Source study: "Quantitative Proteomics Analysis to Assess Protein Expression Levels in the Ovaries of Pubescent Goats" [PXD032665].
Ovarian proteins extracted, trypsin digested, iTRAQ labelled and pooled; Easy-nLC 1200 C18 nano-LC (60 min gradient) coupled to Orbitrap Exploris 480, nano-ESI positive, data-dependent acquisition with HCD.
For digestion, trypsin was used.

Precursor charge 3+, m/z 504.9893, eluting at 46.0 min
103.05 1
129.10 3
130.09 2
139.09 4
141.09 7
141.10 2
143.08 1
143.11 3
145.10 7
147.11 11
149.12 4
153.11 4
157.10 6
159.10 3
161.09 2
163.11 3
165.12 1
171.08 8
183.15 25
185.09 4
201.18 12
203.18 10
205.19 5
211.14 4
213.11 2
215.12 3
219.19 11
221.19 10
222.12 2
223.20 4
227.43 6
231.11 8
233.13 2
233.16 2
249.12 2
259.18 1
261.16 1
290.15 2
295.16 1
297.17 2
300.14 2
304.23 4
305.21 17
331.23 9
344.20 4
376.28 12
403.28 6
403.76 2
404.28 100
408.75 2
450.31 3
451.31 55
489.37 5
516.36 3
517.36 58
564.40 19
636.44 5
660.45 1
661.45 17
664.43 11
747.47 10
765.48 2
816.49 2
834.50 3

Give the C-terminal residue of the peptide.
Residue: lysine (K).

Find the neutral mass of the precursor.
By the relation M = (m/z − 1.00728) × 3, M is 1511.946 Da.

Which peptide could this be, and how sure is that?
(+304.21)-VIFTSPIK(+304.21)
Confidence in the match: confident, 99%

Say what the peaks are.
internal SP-CO at 157.10; internal PI-CO at 183.15; internal SP at 185.09; internal PI at 211.14; internal FT-H2O at 231.11; internal FT at 249.12; cleaved tag at 305.21; y3++ at 331.23; a1 at 376.28; b1 at 404.28; y1 at 451.31; a2 at 489.37; b2 at 517.36; y2 at 564.40; a3 at 636.44; y3 at 661.45; b3 at 664.43; b4-H2O at 747.47; b4 at 765.48; b5-H2O at 834.50

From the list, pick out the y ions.
y1, y2 and y3.